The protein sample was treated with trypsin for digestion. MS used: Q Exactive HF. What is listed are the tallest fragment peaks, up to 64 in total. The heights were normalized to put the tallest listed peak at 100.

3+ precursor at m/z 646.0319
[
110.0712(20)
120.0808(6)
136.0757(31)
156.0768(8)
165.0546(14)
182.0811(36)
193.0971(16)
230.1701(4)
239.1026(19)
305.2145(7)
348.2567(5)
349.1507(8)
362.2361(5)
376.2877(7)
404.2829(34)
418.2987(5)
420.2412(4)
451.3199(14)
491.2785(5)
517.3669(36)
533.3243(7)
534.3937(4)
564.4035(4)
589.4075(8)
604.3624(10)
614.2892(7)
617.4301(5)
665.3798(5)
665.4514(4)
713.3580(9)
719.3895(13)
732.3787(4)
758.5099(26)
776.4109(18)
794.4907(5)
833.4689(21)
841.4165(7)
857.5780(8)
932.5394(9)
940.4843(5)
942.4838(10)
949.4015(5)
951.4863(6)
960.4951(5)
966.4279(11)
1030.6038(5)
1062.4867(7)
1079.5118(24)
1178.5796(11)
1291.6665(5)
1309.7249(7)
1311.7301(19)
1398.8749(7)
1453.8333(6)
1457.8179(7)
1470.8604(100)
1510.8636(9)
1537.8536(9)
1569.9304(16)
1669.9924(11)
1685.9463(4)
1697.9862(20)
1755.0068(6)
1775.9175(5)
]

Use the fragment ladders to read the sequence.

The precursor m/z of 646.0319 at charge 3+ translates to a neutral mass of 1935.074 Da.

Take water plus a proton (19.018) as the start and read the y series from the C-terminus:
y1 182.0811: +163.0633 = Y
y2 239.1026: +57.0215 = G
y(n) 966.4279: +727.3253 = an unassigned stretch
y(n) 1079.5118: +113.0839 = L/I
y(n) 1178.5796: +99.0678 = V
y(n) 1291.6665: +113.0869 = L/I
From the last y ion to the whole peptide (MH+): 644.41 = an unassigned stretch

For the b series, read from the N-terminus and start from a proton (1.007):
b1 404.2829: +403.2756 = V with the terminal +304.21
b2 517.3669: +113.0840 = L/I
b4 758.5099: +241.1430 = possibly L/I + Q (order not shown)
b5 857.5780: +99.0681 = V
b(n) 1470.8604: +613.2824 = an unassigned stretch
b(n) 1569.9304: +99.0700 = V
b(n) 1697.9862: +128.0558 = Q
b(n) 1755.0068: +57.0206 = G
What remains between the final b ion and the whole peptide (MH+, less water)? 163.06 = Y

The complement of y 1291.6665 lies 128.06 from b 517.3669: Q
The complement of y 966.4279 lies 500.20 from b 1470.8604: an unassigned stretch

Sequence with mass gaps: [TMTpro]-VLQLVL{500.20}VQGY. Each L may be isoleucine.

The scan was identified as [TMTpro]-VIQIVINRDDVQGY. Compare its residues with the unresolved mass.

500.20 = NRDD (calculated 500.198)
Peptide mass: 1935.075 Da (calculated).

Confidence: 99%
Assigned peaks: b10 at 1470.8604 | y1 at 182.0811 | b2 at 517.3669 | b1 at 404.2829 | Y immonium at 136.0757 | b4 at 758.5099 | y9 at 1079.5118 | b12 at 1697.9862 | y2 at 239.1026 | b11 at 1569.9304 | y10 at 1178.5796 | a12 at 1669.9924 | y8 at 966.4279 | b5 at 857.5780 | y3-H2O at 349.1507 | tag ion at 305.2145 | y9-NH3 at 1062.4867 | a1 at 376.2877 | b10-NH3 at 1453.8333 | b13 at 1755.0068 | y11 at 1291.6665 | y8-NH3 at 949.4015 | a3 at 617.4301